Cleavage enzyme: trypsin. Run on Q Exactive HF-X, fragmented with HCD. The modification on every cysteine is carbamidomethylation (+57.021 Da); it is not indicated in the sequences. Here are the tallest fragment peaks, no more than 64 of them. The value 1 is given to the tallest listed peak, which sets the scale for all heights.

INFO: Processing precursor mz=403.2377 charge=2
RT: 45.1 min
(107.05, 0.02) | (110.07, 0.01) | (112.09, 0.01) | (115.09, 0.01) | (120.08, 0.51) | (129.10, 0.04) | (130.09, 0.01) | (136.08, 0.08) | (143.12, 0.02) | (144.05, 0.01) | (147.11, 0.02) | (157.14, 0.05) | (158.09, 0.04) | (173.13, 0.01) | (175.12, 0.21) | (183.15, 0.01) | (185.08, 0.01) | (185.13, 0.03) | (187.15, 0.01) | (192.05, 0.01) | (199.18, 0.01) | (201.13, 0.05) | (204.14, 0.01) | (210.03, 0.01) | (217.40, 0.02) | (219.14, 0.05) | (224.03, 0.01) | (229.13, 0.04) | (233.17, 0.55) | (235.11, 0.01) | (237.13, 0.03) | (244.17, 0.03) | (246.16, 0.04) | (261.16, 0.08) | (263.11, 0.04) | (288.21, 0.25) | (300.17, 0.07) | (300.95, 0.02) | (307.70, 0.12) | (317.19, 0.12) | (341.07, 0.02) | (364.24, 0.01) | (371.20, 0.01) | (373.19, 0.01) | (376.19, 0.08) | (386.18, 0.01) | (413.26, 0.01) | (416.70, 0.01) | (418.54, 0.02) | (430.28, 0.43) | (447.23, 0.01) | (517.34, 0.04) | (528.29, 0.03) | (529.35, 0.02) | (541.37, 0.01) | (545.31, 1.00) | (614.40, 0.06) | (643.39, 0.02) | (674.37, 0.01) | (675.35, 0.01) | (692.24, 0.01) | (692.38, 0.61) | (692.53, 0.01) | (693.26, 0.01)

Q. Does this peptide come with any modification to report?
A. No, none to report.

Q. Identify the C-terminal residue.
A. Arginine (R)

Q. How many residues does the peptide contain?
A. The peptide is 7 residues long.

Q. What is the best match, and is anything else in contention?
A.
- IFDLAAR: near certain

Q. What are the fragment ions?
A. [(112.09, "immonium R-NH3"), (120.08, "immonium F"), (157.14, "int LA-CO"), (158.09, "y1-NH3"), (175.12, "y1"), (185.13, "int LA"), (229.13, "y2-NH3"), (233.17, "a2"), (235.11, "int FD-CO"), (246.16, "y2"), (261.16, "b2"), (263.11, "int FD"), (317.19, "y3"), (371.20, "int DLAA"), (376.19, "b3"), (413.26, "y4-NH3"), (430.28, "y4"), (447.23, "int FDLA"), (528.29, "y5-NH3"), (545.31, "y5"), (674.37, "y6-H2O"), (675.35, "y6-NH3"), (692.38, "y6")]

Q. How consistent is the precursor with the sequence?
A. The deviation from the calculated m/z of 403.2320 is +14.2 ppm.

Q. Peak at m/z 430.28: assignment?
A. m/z 430.28 is assigned as y4, that is, the last 4 residues (LAAR), charge 1+.